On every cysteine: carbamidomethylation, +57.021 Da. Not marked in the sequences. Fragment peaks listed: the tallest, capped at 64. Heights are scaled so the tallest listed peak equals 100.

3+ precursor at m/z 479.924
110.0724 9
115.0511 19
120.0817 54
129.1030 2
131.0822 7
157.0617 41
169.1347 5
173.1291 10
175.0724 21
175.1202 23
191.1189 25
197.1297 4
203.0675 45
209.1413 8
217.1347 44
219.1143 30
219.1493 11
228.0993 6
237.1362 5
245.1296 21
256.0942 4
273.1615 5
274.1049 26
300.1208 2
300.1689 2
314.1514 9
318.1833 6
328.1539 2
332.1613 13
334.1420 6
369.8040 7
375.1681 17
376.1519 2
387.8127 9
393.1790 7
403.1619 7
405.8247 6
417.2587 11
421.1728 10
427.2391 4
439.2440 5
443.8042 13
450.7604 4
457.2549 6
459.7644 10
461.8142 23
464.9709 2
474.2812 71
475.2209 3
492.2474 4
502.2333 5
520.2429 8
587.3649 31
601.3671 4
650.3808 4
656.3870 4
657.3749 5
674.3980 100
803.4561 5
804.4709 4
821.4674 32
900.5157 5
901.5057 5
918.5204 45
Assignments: 417.2587 = y3, 474.2812 = y4, 587.3649 = y5, 674.3980 = y6, 821.4674 = y7, 918.5204 = y8, 459.7644 = y8^2, 203.0675 = b2, 274.1049 = b3, 421.1728 = b4, 520.2429 = b5, 115.0511 = y1-H2O, 457.2549 = y4-NH3, 656.3870 = y6-H2O, 657.3749 = y6-NH3, 803.4561 = y7-H2O, 900.5157 = y8-H2O, 450.7604 = y8-H2O^2, 256.0942 = b3-H2O, 403.1619 = b4-H2O, 502.2333 = b5-H2O, 175.0724 = a2, 393.1790 = a4, 492.2474 = a5, 169.1347 = int VP-CO, 191.1189 = int AF-CO, 197.1297 = int VP, 217.1347 = int PF-CO, 219.1143 = int AF, 245.1296 = int PF, 314.1514 = int PFS-H2O, 318.1833 = int AFV, 332.1613 = int PFS, 334.1420 = int DAF, 120.0817 = imm F
Rank 1: SDAFVPFSIGKRN
ID confidence: confident, 99%
Explained intensity: 75%
Cleavages seen: 9 of 12
Neutral mass: 1436.750 Da

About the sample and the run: Biological source: Homo sapiens. Fragmentation type: HCD.